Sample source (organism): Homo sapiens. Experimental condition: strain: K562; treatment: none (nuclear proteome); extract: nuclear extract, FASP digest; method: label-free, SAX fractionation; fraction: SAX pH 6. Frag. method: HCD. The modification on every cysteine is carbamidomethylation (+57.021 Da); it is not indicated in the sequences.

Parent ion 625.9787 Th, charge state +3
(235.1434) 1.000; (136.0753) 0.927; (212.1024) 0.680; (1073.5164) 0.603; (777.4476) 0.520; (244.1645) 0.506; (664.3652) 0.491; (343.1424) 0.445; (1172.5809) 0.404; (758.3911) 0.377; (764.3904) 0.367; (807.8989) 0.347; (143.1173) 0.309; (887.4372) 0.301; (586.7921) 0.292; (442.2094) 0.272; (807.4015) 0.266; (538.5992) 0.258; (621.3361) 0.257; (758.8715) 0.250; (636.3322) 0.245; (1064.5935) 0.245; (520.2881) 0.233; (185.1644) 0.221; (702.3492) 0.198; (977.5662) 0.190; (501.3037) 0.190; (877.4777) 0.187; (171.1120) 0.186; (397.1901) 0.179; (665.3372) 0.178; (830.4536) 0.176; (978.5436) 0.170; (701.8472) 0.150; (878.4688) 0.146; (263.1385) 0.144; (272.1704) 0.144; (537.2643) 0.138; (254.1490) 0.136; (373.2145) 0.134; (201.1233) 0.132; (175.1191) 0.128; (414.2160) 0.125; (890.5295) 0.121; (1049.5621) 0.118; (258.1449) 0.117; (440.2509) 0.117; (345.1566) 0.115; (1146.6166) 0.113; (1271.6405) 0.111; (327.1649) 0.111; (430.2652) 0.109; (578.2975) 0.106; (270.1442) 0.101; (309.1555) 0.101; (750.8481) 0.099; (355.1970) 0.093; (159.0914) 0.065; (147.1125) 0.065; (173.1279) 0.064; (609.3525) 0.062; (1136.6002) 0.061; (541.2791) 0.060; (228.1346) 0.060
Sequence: YVPNMVVWEHTFTPR, probability 99%
Modifications: none | Mass error: +0.3 ppm | Bonds covered: 13 of 14 | Species: Homo sapiens | Order not shown by the fragments: Y1-V2
Matched peaks:
(235.1434) 1.000 <a2+>; (136.0753) 0.927 <immonium Y>; (212.1024) 0.680 <int PN>; (1073.5164) 0.603 <y8+>; (777.4476) 0.520 <n/a>; (244.1645) 0.506 <n/a>; (664.3652) 0.491 <n/a>; (343.1424) 0.445 <int PNM>; (1172.5809) 0.404 <y9+>; (758.3911) 0.377 <y6+>; (764.3904) 0.367 <n/a>; (807.8989) 0.347 <y13++ iso1>; (143.1173) 0.309 <n/a>; (887.4372) 0.301 <y7+>; (586.7921) 0.292 <y9++>; (442.2094) 0.272 <int VPNM>; (807.4015) 0.266 <y13++>; (538.5992) 0.258 <y13+++>; (621.3361) 0.257 <y5+>; (758.8715) 0.250 <y12++>; (636.3322) 0.245 <y10++>; (1064.5935) 0.245 <n/a>; (520.2881) 0.233 <y4+>; (185.1644) 0.221 <n/a>; (702.3492) 0.198 <y11++ iso1>; (977.5662) 0.190 <n/a>; (501.3037) 0.190 <n/a>; (877.4777) 0.187 <n/a>; (171.1120) 0.186 <n/a>; (397.1901) 0.179 <n/a>; (665.3372) 0.178 <n/a>; (830.4536) 0.176 <n/a>; (978.5436) 0.170 <n/a>; (701.8472) 0.150 <y11++>; (878.4688) 0.146 <n/a>; (263.1385) 0.144 <b2+>; (272.1704) 0.144 <y2+>; (537.2643) 0.138 <y8++>; (254.1490) 0.136 <n/a>; (373.2145) 0.134 <y3+>; (201.1233) 0.132 <n/a>; (175.1191) 0.128 <y1+>; (414.2160) 0.125 <n/a>; (890.5295) 0.121 <n/a>; (1049.5621) 0.118 <n/a>; (258.1449) 0.117 <n/a>; (440.2509) 0.117 <n/a>; (345.1566) 0.115 <int NMV>; (1146.6166) 0.113 <n/a>; (1271.6405) 0.111 <y10+>; (327.1649) 0.111 <n/a>; (430.2652) 0.109 <n/a>; (578.2975) 0.106 <n/a>; (270.1442) 0.101 <n/a>; (309.1555) 0.101 <n/a>; (750.8481) 0.099 <n/a>; (355.1970) 0.093 <n/a>; (159.0914) 0.065 <immonium W>; (147.1125) 0.065 <n/a>; (173.1279) 0.064 <n/a>; (609.3525) 0.062 <n/a>; (1136.6002) 0.061 <n/a>; (541.2791) 0.060 <int PNMVV>; (228.1346) 0.060 <n/a>